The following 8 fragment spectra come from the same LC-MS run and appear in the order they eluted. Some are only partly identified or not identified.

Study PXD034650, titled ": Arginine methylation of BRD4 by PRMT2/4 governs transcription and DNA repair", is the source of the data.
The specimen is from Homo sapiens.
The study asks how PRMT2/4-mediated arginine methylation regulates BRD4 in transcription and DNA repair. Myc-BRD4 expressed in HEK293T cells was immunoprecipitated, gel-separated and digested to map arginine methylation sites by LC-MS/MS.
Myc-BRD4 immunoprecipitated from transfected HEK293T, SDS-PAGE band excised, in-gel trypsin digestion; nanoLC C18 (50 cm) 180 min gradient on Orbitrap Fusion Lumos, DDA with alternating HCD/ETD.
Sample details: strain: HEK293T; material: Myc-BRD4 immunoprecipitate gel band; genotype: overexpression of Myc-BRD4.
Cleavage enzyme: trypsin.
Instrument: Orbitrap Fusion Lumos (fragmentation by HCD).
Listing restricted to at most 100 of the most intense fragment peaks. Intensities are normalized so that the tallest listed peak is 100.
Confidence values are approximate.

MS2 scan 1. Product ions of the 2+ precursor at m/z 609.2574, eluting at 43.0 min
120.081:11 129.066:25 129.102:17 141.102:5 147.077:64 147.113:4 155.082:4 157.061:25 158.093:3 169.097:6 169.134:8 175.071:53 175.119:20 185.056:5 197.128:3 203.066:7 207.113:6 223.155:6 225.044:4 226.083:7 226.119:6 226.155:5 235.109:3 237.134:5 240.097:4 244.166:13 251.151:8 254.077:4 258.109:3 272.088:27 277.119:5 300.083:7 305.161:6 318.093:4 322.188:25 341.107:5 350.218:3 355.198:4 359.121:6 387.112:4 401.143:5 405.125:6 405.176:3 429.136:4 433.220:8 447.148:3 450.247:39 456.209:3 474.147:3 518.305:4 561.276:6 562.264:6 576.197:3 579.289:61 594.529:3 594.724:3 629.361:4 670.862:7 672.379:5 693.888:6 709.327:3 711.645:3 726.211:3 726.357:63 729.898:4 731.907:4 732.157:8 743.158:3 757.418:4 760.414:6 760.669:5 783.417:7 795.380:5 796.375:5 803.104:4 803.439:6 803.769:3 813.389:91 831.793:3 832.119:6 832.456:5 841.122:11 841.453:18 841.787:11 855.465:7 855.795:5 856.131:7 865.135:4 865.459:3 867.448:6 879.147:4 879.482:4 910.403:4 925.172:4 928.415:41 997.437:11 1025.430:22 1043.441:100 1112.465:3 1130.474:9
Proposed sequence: SSS(+27.99)DSFEQFR
Match confidence: 90%
Elemental formula: C51H72N14O21 | Mass error: +0.5 ppm | Explained intensity: 67% | Bonds covered: 9 of 9 | Organism: Homo sapiens | Neutral mass: 1216.500 Da
Fragment annotation:
y1 175.119
y2 322.188
y3 450.247
y4 579.289
y5 726.357
y6 813.389
y7 928.415
y8 1043.441
y9 1130.474
b2 175.071
b4 405.125
y1-NH3 158.093
y2-NH3 305.161
y3-NH3 433.220
y4-H2O 561.276
y4-NH3 562.264
y5-NH3 709.327
y6-H2O 795.380
y7-H2O 910.403
y8-H2O 1025.430
y9-H2O 1112.465
b2-H2O 157.061
b3-H2O 272.088
b4-H2O 387.112
b5-H2O 474.147
a2 147.077
SS(+27.99)-H2O internal 185.056
SS(+27.99) internal 203.066
SF-CO internal 207.113
SF internal 235.109
EQ-H2O internal 240.097
EQ internal 258.109
FE internal 277.119
SS(+27.99)D-H2O internal 300.083
SS(+27.99)D internal 318.093
FEQ internal 405.176
F immonium 120.081

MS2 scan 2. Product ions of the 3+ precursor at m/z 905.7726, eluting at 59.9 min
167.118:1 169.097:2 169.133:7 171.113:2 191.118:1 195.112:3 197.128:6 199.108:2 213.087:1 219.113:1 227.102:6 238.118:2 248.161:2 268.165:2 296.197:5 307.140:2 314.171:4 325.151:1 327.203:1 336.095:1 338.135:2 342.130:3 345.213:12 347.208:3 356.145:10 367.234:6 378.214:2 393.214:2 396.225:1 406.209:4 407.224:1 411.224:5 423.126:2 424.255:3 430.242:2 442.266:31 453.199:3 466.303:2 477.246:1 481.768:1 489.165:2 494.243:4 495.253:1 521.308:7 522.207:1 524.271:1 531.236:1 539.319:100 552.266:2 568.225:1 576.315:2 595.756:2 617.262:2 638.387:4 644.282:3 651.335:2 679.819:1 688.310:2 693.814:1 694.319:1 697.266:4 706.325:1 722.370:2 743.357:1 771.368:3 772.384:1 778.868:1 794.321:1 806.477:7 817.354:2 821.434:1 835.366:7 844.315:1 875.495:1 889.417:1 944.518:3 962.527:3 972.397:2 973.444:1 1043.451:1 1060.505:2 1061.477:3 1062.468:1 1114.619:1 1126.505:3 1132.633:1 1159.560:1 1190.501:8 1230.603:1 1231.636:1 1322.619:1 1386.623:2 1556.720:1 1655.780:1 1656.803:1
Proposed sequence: FAKM(+15.99)PDEPEEPVVAVSS(+79.97)PAVPPPTK
Match confidence: 90%
Other possibilities: FAKM(+15.99)PDEPEEPVVAVS(+79.97)SPAVPPPTK (confidence 10%)
The doubt is over which residue is modified.
Elemental formula: C119H188N27O41PS | Mass error: +1.7 ppm | Explained intensity: 85% | Bonds covered: 18 of 24 | Organism: Homo sapiens | Neutral mass: 2714.296 Da
Fragment annotation, taking the likeliest candidate:
y2 248.161
y3 345.213
y4 442.266
y5 539.319
y6 638.387
y8 806.477
y10 1060.505
y12 1230.603
b2 219.113
b3 347.208
b4 494.243
b6 706.325
b7 835.366
b9++ 531.236
b10 1190.501
b10++ 595.756
b11++ 644.282
b12 1386.623
b12++ 693.814
b13++ 743.357
b14 1556.720
b14++ 778.868
y3-H2O 327.203
y4-H2O 424.255
y5-H2O 521.308
y9-H3PO4 875.495
y10-H3PO4 962.527
y10-H3PO4++ 481.768
y12-H3PO4 1132.633
b4-CH4SO 430.242
b6-H2O 688.310
b7-CH4SO 771.368
b7-H2O 817.354
b9-H2O 1043.451
b10-CH4SO 1126.505
b12-CH4SO 1322.619
a2 191.118
PP-CO internal 167.118
PA internal 169.097
PV-CO internal 169.133
VA internal 171.113
PP internal 195.112
PV internal 197.128
PT internal 199.108
PD internal 213.087
EP internal 227.102
PAV internal 268.165
PVV internal 296.197
S(+79.97)PA internal 336.095
EPE-H2O internal 338.135
PDE internal 342.130
EPE internal 356.145
PVVA internal 367.234
PPPT internal 393.214
SS(+79.97)PA internal 423.126
PEEP internal 453.199
PVVAV internal 466.303
M(+15.99)PDE internal 489.165
PEEPV internal 552.266
PDEPE internal 568.225
PEEPVV internal 651.335
PDEPEE internal 697.266
b12++ iso1 694.319

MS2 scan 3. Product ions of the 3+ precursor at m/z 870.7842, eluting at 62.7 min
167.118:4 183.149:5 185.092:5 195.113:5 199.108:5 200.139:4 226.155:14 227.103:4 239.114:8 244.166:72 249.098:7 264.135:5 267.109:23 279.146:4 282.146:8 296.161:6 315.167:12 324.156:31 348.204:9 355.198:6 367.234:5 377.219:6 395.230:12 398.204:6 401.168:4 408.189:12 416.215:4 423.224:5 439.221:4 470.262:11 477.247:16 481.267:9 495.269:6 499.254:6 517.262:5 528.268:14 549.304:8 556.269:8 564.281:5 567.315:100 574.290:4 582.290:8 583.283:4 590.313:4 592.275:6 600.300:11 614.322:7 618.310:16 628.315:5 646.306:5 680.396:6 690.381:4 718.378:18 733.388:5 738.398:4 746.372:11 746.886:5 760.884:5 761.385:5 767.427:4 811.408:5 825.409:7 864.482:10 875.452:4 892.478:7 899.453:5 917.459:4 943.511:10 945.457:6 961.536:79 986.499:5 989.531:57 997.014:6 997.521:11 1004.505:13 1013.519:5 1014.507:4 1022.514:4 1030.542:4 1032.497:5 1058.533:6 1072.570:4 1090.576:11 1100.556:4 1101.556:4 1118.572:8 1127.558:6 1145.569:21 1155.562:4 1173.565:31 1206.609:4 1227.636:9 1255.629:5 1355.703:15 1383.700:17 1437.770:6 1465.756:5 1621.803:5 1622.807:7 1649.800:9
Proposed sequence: KADTTTPTTIDPIHEPPS(+27.99)LPPEPK
Match confidence: 65%
Neutral mass: 2609.331 Da
Fragment annotation:
y2 244.166
y4 470.262
y5 567.315
y6 680.396
y8 892.478
y9 989.531
y9++ 495.269
y10 1118.572
y11 1255.629
y11++ 628.315
y13++ 733.388
y18++ 997.014
b2 200.139
b3 315.167
b4 416.215
b5 517.262
b6 618.310
b9 917.459
b10 1030.542
b11 1145.569
b13 1355.703
b14++ 746.886
b15 1621.803
b15++ 811.408
b19++ 1022.514
y2-H2O 226.155
y3-H2O 355.198
y5-H2O 549.304
y8-NH3 875.452
y10-H2O 1100.556
y10-NH3 1101.556
b4-H2O 398.204
b5-H2O 499.254
b6-H2O 600.300
b9-H2O 899.453
b10-NH3 1013.519
b11-H2O 1127.558
b11-H2O++ 564.281
a6 590.313
PP-CO internal 167.118
PP internal 195.113
TP internal 199.108
EP internal 227.103
HE-CO internal 239.114
HE-H2O internal 249.098
HE internal 267.109
EPP internal 324.156
PIH internal 348.204
PPS(+27.99)L internal 423.224
PIHE internal 477.247
PTTID internal 528.268
y18++ iso1 997.521
b15 iso1 1622.807

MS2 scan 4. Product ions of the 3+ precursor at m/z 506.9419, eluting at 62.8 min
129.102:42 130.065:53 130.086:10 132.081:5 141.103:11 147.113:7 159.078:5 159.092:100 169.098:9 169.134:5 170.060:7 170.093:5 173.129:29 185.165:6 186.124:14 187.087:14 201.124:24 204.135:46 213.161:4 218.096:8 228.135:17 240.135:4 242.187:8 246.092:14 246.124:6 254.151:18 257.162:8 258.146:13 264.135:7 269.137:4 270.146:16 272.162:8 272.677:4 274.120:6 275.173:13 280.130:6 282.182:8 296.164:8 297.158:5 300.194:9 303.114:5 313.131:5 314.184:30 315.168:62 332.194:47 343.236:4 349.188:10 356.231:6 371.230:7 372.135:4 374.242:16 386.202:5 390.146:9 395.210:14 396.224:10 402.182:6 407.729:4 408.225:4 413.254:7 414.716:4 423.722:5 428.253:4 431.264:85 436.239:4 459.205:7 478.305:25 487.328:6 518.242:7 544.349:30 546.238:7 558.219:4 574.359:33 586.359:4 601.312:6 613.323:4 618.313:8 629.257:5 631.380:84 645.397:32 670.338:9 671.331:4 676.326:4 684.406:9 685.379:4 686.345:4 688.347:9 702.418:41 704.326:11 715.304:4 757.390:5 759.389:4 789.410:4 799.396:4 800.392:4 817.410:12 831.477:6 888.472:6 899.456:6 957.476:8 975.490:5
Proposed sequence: (+57.02)-IKNMGSWASLVQK
Match confidence: 40%
Other possibilities: IK(+57.02)NMGSWASLVQK (confidence 25%); IKNM(+57.02)GSWASLVQK (confidence 5%)
The doubt is over which residue is modified.
Neutral mass: 1517.804 Da
Fragment annotation, taking the likeliest candidate:
y1 147.113
y2 275.173
y3 374.242
y4 487.328
y5 574.359
y6 645.397
y7 831.477
b3 413.254
b5 601.312
b6 688.347
y1-H2O 129.102
y1-NH3 130.086
y2-H2O 257.162
y2-NH3 258.146
y3-H2O 356.231
y7-NH3++ 407.729
b2-NH3 282.182
b2-H2O++ 141.103
b3-NH3 396.224
b4-NH3++ 264.135
b6-H2O 670.338
ASL-H2O internal 254.151
ASL internal 272.162
SLV internal 300.194
NMG internal 303.114
ASLV internal 371.230
NMGS internal 390.146
GSWA internal 402.182
SLVQ internal 428.253
W immonium 159.092

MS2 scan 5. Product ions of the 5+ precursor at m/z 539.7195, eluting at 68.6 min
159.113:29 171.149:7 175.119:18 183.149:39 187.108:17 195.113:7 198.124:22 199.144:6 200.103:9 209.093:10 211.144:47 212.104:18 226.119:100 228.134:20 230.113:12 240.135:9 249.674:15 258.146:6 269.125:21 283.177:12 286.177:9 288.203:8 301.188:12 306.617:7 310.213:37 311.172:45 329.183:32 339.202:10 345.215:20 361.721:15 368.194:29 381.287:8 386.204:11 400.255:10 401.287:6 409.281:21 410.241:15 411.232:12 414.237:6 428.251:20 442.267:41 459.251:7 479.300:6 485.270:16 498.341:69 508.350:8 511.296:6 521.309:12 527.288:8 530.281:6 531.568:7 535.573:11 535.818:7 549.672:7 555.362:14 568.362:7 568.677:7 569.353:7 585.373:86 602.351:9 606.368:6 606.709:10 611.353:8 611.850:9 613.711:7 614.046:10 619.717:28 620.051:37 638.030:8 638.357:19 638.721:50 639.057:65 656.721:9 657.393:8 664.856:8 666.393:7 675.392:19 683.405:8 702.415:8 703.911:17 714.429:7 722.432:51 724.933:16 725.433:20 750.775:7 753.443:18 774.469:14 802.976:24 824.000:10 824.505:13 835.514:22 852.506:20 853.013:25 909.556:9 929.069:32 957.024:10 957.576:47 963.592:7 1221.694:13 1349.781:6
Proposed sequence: AASVVQPQPLVVVK(+57.02)EEKIHSPIIR
Match confidence: 45%
Other possibilities: (+57.02)-AASVVQPQPLVVVKEEKIHSPIIR (confidence 5%)
The doubt is over which residue is modified.
Neutral mass: 2693.561 Da
Fragment annotation, taking the likeliest candidate:
y1 175.119
y2 288.203
y3 401.287
y4 498.341
y4++ 249.674
y5 585.373
y6 722.432
y6++ 361.721
y7 835.514
y10 1221.694
y10++ 611.353
y11++ 703.911
y12++ 753.443
y13++ 802.976
y14++ 852.506
y14+++ 568.677
y15+++ 606.368
y16++ 957.576
y16+++ 638.721
b3 230.113
b4 329.183
b5 428.251
y10-H2O++ 602.351
b3-H2O 212.104
b4-H2O 311.172
b5-H2O 410.241
a4 301.188
a5 400.255
ASV-H2O internal 240.135
ASV internal 258.146
SVV internal 286.177
PLV internal 310.213
QPL internal 339.202
PLVV internal 409.281
VK(+57.02)E internal 414.237
PLVVV internal 508.350
y10++ iso1 611.850
y16+++ iso1 639.057
y14++ iso1 853.013

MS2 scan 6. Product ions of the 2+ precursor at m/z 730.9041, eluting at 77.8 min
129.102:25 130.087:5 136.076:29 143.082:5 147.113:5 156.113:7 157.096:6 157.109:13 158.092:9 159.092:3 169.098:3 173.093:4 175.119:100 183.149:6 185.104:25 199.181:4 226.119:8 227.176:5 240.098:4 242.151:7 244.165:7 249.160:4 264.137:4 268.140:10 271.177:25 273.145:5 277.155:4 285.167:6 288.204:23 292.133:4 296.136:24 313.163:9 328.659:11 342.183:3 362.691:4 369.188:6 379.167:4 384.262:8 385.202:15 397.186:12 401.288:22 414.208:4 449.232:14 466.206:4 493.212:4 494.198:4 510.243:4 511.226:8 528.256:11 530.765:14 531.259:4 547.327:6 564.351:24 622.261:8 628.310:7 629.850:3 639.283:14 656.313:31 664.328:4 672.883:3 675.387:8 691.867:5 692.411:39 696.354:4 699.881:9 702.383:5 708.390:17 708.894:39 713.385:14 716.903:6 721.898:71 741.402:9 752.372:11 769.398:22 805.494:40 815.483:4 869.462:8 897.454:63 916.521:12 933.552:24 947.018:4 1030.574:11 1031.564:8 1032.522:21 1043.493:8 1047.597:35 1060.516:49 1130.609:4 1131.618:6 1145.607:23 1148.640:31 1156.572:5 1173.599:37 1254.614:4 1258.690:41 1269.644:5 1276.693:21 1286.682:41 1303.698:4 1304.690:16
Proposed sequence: (+27.99)-RQTNQLQYLLR
Match confidence: 90%
Elemental formula: C63H105N21O19 | Mass error: +2.8 ppm | Explained intensity: 78% | Bonds covered: 10 of 10 | Organism: Homo sapiens | Neutral mass: 1459.794 Da
Fragment annotation:
y1 175.119
y2 288.204
y3 401.288
y4 564.351
y5 692.411
y6 805.494
y7 933.552
y8 1047.597
y9 1148.640
y10 1276.693
b1 185.104
b2 313.163
b3 414.208
b4 528.256
b5 656.313
b5++ 328.659
b6 769.398
b6++ 385.202
b7 897.454
b7++ 449.232
b8 1060.516
b8++ 530.765
b9 1173.599
b10 1286.682
y1-NH3 158.092
y2-NH3 271.177
y3-NH3 384.262
y4-NH3 547.327
y5-NH3 675.387
y7-NH3 916.521
y8-NH3 1030.574
y9-NH3 1131.618
y10-H2O 1258.690
y10-H2O++ 629.850
b2-NH3 296.136
b3-NH3 397.186
b4-H2O 510.243
b4-NH3 511.226
b5-NH3 639.283
b6-NH3 752.372
b8-NH3 1043.493
b9-NH3 1156.572
a1 157.109
a2 285.167
a6 741.402
a7 869.462
a8 1032.522
a9 1145.607
precursor-H2O++ 721.898
LL-CO internal 199.181
LL internal 227.176
QL internal 242.151
YL-CO internal 249.160
YL internal 277.155
Y immonium 136.076

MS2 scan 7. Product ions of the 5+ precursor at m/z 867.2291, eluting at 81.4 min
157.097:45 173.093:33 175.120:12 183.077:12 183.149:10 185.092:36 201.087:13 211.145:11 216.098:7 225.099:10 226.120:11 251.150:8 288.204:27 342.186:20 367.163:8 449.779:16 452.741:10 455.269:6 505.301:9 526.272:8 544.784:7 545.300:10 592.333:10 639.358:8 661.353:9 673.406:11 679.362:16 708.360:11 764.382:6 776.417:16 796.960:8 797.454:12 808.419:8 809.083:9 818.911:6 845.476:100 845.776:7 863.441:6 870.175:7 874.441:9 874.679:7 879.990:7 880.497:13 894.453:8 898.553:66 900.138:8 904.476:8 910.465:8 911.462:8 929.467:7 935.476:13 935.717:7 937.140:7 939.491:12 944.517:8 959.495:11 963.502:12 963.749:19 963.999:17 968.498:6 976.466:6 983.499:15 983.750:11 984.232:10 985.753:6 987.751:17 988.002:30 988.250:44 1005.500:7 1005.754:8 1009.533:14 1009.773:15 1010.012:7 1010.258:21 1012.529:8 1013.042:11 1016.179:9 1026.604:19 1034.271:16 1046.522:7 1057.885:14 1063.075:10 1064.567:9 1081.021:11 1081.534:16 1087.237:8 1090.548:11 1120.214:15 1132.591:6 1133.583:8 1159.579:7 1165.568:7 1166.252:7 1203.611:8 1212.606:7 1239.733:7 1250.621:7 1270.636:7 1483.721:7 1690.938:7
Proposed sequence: EAPSPLMIHSPQMSQFQSLTHQS(+79.97)PPQQNVQPKKQELR
Match confidence: 75%
Neutral mass: 4331.109 Da
Fragment annotation:
y1 175.120
y2 288.204
y4 545.300
y5 673.406
y7 898.553
y7++ 449.779
y8 1026.604
y10 1239.733
y13++ 796.960
y14++ 845.476
y20+++ 808.419
y22+++ 900.138
y27+++ 1090.548
b2 201.087
y8-NH3++ 505.301
y15-H3PO4++ 879.990
y17-H3PO4++ 1012.529
y18-H3PO4++ 1063.075
y19-H2O++ 1159.579
y20-NH3++ 1203.611
b2-H2O 183.077
b4-H2O 367.163
b12-H2O 1270.636
b19-H2O++ 1046.522
b21-H2O++ 1165.568
a2 173.093
PLM internal 342.186
PLMI internal 455.269
PSPLM internal 526.272
PLMIH internal 592.333
PSPLMI internal 639.358
PLMIHS internal 679.362
y15-H3PO4++ iso1 880.497

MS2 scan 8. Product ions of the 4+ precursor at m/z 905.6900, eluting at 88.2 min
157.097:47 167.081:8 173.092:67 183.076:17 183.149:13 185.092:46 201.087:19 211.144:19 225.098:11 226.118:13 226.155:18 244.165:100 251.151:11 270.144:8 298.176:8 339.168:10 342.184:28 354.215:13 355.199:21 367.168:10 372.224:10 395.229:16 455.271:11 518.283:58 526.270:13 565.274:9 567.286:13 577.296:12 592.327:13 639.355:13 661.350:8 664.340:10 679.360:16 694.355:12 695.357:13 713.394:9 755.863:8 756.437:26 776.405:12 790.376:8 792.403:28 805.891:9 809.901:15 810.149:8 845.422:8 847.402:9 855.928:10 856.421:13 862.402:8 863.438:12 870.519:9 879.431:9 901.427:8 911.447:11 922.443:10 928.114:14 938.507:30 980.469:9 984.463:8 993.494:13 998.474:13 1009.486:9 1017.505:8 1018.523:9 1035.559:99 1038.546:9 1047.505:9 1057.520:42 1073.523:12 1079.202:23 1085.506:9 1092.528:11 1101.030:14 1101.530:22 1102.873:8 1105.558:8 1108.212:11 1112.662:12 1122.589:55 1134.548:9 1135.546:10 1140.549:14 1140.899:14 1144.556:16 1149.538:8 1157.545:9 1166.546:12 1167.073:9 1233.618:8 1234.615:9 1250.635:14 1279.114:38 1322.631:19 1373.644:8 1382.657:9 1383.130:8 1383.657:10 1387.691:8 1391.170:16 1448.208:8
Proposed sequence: no reliable match
Neutral mass: 3618.731 Da